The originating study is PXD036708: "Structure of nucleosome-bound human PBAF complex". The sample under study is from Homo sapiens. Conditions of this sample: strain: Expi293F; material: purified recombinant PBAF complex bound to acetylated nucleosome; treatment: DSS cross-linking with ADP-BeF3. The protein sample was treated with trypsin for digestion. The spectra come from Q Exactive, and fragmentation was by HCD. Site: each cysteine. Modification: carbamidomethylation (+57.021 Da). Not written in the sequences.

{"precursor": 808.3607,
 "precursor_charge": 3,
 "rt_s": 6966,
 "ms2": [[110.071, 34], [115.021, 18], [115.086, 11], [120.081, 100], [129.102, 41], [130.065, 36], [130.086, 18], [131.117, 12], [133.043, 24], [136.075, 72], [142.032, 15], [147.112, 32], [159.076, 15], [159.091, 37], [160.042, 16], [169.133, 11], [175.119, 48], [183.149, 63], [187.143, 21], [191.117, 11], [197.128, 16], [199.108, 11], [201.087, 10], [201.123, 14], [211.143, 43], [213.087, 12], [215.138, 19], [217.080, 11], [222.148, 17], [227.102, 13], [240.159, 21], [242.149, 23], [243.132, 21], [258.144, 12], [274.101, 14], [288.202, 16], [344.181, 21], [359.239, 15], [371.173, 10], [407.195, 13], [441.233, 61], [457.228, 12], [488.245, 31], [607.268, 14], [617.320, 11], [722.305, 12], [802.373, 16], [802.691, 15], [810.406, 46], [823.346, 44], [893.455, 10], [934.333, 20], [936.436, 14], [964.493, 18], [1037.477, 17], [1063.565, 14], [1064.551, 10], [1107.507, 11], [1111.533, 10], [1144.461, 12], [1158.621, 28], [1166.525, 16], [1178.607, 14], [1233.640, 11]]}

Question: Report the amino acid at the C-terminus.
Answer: Lysine [K].

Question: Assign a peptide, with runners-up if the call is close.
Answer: TGDADQWCPLLETLTDAEMEK
Posterior probability: 0.99

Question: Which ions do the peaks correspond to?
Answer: 147.11: y1, 407.20: y3, 607.27: y5, 722.31: y6, 823.35: y7, 936.44: y8, 1037.48: y9, 1166.53: y10, 159.08: b2, 274.10: b3, 934.33: b8, 1144.46: b10, 129.10: y1-H2O, 130.09: y1-NH3, 258.14: y2-H2O, 802.69: precursor-NH3³⁺, 344.18: int. LET, 371.17: int. CPL, 133.04: Imm-C(cam), 159.09: Imm-W

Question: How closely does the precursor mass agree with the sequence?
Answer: Expected m/z 808.3629; deviation -2.7 ppm.